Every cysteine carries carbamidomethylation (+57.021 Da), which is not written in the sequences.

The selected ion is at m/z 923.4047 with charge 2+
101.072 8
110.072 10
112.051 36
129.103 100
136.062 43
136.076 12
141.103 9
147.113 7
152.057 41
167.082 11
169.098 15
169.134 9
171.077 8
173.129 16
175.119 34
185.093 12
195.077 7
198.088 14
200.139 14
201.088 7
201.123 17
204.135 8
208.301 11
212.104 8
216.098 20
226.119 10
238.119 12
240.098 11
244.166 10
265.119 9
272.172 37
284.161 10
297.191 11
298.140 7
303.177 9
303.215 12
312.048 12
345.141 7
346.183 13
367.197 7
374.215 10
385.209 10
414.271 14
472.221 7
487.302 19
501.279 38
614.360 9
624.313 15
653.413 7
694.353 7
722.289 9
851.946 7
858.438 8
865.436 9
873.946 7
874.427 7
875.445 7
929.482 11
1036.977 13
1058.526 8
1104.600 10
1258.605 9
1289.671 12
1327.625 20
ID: EYKS[Phospho]AEEAQQDLAAGR (98%)
PTMs: phosphorylation on S4
Chemical formula: C73H117N22O32P
Theoretical neutral mass: 1844.7942 Da
Precursor error: +0.4 ppm
Observed mass: 1844.795 Da
Order not shown by the fragments: E1-S4, A5-E6, Q9-D11, A14-G15
Annotation: y1 175.119; y13-H3PO4 1327.625; y5 487.302; Y immonium 136.076; y9 929.482; y4 374.215; y3 303.177; y12 1258.605; a2 265.119; y10 1058.526; y8 858.438; Q immonium 101.072

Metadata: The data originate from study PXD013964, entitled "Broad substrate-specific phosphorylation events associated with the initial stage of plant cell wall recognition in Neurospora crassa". Taxonomy: Neurospora crassa. Experimental condition: strain: FGSC 2489; genotype: wild type; medium: Vogel's salts, pre-grown on 2% sucrose; treatment: D-xylose; dose: 2 mM; time: 2 minute; extract: IMAC phosphopeptide enrichment. Note that the instrument was Q Exactive.